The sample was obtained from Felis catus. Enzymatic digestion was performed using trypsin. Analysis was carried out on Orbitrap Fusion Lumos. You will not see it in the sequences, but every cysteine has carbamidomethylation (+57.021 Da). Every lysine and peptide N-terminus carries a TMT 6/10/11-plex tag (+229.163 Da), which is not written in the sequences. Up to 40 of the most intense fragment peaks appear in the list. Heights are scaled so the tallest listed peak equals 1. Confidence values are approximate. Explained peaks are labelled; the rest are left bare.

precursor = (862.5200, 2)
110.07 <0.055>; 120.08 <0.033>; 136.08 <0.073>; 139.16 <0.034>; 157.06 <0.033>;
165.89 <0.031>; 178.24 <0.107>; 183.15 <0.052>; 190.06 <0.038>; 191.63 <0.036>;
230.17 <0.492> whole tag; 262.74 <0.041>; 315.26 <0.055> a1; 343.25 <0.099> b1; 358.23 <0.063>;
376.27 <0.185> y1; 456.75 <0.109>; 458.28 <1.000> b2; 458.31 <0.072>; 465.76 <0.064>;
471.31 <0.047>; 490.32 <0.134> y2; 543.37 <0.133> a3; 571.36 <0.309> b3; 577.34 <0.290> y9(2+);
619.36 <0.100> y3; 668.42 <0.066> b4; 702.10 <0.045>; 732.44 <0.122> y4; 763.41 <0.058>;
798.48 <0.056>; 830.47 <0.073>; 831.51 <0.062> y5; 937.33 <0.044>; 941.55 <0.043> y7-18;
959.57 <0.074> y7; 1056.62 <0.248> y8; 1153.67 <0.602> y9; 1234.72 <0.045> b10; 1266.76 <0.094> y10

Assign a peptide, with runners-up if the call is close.
1. IDIPPGAVLENK (99%)

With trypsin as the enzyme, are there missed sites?
None were missed.

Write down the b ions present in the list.
b1, b2, b3, b4 and b10.

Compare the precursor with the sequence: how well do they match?
Taking 862.5216 as the calculated m/z, the error equals -1.8 ppm.